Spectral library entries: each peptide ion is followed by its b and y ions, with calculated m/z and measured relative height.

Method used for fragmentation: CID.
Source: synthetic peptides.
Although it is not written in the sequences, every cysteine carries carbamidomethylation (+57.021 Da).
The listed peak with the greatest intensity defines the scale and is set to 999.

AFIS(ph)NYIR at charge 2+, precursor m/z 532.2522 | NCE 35
175.119	430	y1
219.113	480	b2
283.158	20	y4 2+
288.203	440	y2
332.197	220	b3
366.657	40	y5 2+
423.199	999	y6 2+
451.266	370	y3
496.734	460	y7 2+
499.195	200	b4
565.309	160	y4
613.238	40	b5
732.308	729	y5
776.302	80	b6
845.392	470	y6
889.386	190	b7

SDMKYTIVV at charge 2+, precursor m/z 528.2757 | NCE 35
203.066	10	b2
217.155	140	y2
330.239	20	y3
420.202	80	b7 2+
427.246	20	y7 2+
431.286	20	y4
462.202	50	b4
469.736	999	b8 2+
594.350	20	y5
722.445	20	y6
726.313	30	b6
839.397	509	b7
853.485	40	y7
938.465	310	b8

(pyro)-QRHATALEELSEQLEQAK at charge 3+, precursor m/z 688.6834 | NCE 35
218.150	60	y2
268.140	20	b2
324.664	30	b6 2+
346.208	160	y3
358.701	110	y6 2+
381.206	60	b7 2+
405.199	20	b3
423.222	20	y7 2+
445.728	220	b8 2+
466.738	60	y8 2+
475.251	500	y4
476.236	160	b4
510.249	579	b9 2+
523.280	70	y9 2+
566.791	440	b10 2+
577.284	50	b5
587.801	30	y10 2+
588.335	310	y5
610.307	250	b11 2+
648.321	130	b6
652.322	40	y11 2+
674.828	290	b12 2+
708.864	30	y12 2+
716.394	260	y6
738.857	769	b13 2+
744.383	10	y13 2+
761.405	130	b7
794.907	20	y14 2+
795.400	969	b14 2+
845.436	290	y7
859.921	999	b15 2+
890.448	100	b8
923.950	809	b16 2+
932.468	569	y8
959.469	739	b17 2+
1019.490	160	b9
1045.552	100	y9
1132.575	70	b10
1174.595	50	y10
1219.607	20	b11
1303.638	20	y11
1348.649	20	b12